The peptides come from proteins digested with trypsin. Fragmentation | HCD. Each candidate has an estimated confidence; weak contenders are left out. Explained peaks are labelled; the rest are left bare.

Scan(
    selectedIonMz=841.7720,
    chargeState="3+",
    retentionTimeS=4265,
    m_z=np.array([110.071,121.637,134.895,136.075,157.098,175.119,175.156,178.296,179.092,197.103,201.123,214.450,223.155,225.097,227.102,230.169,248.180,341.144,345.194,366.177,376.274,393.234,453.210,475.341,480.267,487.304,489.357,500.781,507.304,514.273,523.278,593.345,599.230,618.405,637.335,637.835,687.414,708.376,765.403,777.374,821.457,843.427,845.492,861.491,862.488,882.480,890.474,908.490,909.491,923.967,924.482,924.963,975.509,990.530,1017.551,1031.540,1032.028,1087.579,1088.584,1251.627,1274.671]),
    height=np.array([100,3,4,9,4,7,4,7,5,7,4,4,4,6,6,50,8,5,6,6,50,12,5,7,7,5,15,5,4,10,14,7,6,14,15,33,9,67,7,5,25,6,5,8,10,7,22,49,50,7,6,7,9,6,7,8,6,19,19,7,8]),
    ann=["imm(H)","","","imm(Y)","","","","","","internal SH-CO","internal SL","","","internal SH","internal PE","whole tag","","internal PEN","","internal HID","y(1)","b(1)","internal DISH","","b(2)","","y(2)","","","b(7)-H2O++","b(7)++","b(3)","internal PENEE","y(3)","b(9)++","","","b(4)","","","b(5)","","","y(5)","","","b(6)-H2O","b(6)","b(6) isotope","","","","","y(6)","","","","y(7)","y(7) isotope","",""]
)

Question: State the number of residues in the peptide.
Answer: 17 amino acid residues.

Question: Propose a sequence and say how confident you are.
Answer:
#1 [TMT6plex]-YSLDISHIDYPENEEIK[TMT6plex]: 0.99

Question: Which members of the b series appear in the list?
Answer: b1, b2, b3, b4, b5, b6, b7 and b9.

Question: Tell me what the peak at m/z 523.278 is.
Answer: The m/z 523.278 peak is b(7)++, meaning the first 7 residues (YSLDISH), charge 2+.

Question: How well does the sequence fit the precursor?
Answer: m/z (calc) = 841.7722; error = -0.2 ppm.